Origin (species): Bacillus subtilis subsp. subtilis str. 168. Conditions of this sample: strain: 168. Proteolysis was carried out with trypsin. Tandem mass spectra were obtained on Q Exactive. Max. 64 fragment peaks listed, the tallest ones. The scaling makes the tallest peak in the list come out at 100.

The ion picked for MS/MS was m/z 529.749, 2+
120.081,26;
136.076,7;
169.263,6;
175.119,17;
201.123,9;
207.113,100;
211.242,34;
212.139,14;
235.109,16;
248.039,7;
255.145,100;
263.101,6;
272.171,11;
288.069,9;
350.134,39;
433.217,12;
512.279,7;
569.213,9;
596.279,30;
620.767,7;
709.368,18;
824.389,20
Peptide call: SFDLYGNSR, high, 99%
Elemental formula: C46H67N13O16
Calculated monoisotopic mass: 1057.4829 Da
Bond coverage: 5 of 8
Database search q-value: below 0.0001
Protein: Uncharacterized protein YaaR (yaaR, P37539)
Protein's organism: Bacillus subtilis
Measured neutral mass: 1057.483 Da
Order not shown by the fragments: S1-F2, G6-S8
Fragment assignments: a2 = 207.113, b3 = 350.134, y5 = 596.279, immonium F = 120.081, y7 = 824.389, y6 = 709.368, y1 = 175.119, b2 = 235.109, y4 = 433.217, immonium Y = 136.076, int FD = 263.101